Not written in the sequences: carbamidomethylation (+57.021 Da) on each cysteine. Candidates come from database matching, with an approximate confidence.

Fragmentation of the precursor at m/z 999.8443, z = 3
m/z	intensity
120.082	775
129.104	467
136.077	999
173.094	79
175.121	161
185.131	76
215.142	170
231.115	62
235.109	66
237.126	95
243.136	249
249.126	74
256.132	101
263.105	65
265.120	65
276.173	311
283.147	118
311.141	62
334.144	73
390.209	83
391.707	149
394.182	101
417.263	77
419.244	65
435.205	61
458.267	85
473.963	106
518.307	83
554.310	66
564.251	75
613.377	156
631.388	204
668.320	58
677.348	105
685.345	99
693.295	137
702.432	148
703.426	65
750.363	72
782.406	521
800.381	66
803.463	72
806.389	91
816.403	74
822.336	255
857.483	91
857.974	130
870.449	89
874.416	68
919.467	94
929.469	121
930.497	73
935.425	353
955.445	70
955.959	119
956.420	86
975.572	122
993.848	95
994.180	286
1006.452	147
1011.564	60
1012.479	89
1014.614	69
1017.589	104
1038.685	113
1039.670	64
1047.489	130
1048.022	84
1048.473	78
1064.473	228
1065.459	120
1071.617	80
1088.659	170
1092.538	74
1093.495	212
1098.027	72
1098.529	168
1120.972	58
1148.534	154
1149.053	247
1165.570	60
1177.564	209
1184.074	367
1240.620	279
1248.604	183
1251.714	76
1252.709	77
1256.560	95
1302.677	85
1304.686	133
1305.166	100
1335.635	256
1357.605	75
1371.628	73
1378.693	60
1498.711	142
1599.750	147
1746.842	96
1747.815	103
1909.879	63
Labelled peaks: y3 (417.263) | y5 (677.348) | y6 (806.389) | y7 (935.425) | y8 (1064.473) | y9 (1177.564) | y10 (1248.604) | y11 (1335.635) | y11++ (668.320) | y12 (1498.711) | y13 (1599.750) | y13++ (800.381) | y14 (1746.842) | y15 (1909.879) | y15++ (955.445) | y17++ (1047.489) | y18++ (1098.027) | y20++ (1184.074) | y21++ (1240.620) | y22++ (1304.686) | b2 (243.136) | b3 (390.209) | b4 (518.307) | b5 (631.388) | b6 (702.432) | b7 (803.463) | b9 (975.572) | b10 (1088.659) | b11 (1251.714) | y1-H2O (129.104) | b5-H2O (613.377) | b10-NH3 (1071.617) | a2 (215.142) | precursor-H2O+++ (993.848) | precursor-NH3+++ (994.180) | int. AT (173.094) | int. LA (185.131) | int. FT-H2O (231.115) | int. TY-CO (237.126) | int. FT (249.126) | int. TY (265.120) | int. FK (276.173) | int. YF-CO (283.147) | int. YF (311.141) | immonium F (120.082) | immonium Y (136.077) | y18++ M+1 (1098.529) | b11 M+1 (1252.709)
First choice: ELFKLATTALYFTYSALEEEMERNK
Estimated confidence: 99%
Mods: none; Molecular formula: C136H209N31O43S; Share of listed intensity explained: 60%; From protein: Heme oxygenase 2 (HMOX2, P30519); Residues: 65-89; Protein's organism: Homo sapiens

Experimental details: The origin of the sample is Homo sapiens. Digestion protease: trypsin. Fragmentation method: HCD.